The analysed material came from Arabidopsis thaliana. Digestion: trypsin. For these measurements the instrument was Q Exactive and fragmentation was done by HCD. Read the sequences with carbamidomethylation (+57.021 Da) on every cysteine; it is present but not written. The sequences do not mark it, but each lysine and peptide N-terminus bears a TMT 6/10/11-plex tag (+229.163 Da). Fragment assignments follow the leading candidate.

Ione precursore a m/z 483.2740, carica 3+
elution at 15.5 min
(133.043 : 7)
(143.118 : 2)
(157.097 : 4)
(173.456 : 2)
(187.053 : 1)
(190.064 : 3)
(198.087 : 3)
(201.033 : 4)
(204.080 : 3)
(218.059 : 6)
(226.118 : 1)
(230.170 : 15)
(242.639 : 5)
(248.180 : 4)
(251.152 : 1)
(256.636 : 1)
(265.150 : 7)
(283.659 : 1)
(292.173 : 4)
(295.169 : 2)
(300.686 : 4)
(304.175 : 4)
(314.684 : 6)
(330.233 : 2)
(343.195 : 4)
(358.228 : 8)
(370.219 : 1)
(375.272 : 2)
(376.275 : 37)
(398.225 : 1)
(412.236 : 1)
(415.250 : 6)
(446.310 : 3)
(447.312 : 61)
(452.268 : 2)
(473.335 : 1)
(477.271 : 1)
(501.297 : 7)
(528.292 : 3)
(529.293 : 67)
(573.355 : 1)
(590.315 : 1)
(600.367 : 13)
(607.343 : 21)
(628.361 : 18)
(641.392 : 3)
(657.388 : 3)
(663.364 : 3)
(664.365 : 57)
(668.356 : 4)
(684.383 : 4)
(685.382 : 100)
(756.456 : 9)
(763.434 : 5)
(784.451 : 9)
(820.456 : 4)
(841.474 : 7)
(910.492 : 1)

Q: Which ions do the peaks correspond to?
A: 376.275 (y1 +K), 447.312 (y2 +A), 607.343 (y3 +C), 304.175 (y3²⁺), 664.365 (y4 +G), 763.434 (y5 +V), 820.456 (y6 +G), 358.228 (b1 +Q), 415.250 (b2 +G), 529.293 (b3 +N), 628.361 (b4 +V), 685.382 (b5 +G), 784.451 (b6 +V), 841.474 (b7 +G), 590.315 (y3-NH3), 398.225 (b2-NH3), 668.356 (b5-NH3), 330.233 (a1), 501.297 (a3), 600.367 (a4), 657.388 (a5), 756.456 (a6), 477.271 (prec-H2O³⁺), 157.097 (internal VG), 190.064 (internal GC-CO), 218.059 (internal GC), 133.043 (imm(C(cam))), 230.170 (cleaved tag)

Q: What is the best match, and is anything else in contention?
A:
#1 QGNVGVGCAK (99%)

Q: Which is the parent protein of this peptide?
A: Small ribosomal subunit protein uS5c (rps5, P93014), residues 179 to 188 (not unique: other genes encoding it, 2).

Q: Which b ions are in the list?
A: b1, b2, b3, b4, b5, b6 and b7.

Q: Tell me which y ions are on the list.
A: y1, y2, y3, y4, y5 and y6.